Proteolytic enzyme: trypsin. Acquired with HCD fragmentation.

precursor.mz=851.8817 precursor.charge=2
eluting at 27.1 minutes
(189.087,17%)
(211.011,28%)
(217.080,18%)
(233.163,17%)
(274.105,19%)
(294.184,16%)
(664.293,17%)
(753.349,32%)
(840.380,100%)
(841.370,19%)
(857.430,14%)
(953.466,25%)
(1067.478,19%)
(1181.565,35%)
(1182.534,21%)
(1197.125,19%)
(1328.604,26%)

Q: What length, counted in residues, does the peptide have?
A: Residues: 16.

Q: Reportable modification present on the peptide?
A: None to report.

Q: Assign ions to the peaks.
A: 294.18 is y2 +FK, 753.35 is y7, 840.38 is y8 +S, 953.47 is y9 +I, 1181.57 is y11 +NN, 1328.60 is y12 +F, 217.08 is b2 +SE, 274.11 is b3 +G, 189.09 is a2

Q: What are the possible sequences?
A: SEGTFNNISGGEDTFK
Probability: 99%

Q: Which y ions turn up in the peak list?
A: y2, y7, y8, y9, y11 and y12.

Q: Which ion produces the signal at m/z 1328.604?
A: What appears at m/z 1328.604 is y12, namely the last 12 residues (FNNISGGEDTFK), charge 1+.

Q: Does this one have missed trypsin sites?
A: Zero missed sites.

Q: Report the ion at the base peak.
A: What appears at m/z 840.380 is y8, namely the last 8 residues (SGGEDTFK), charge 1+.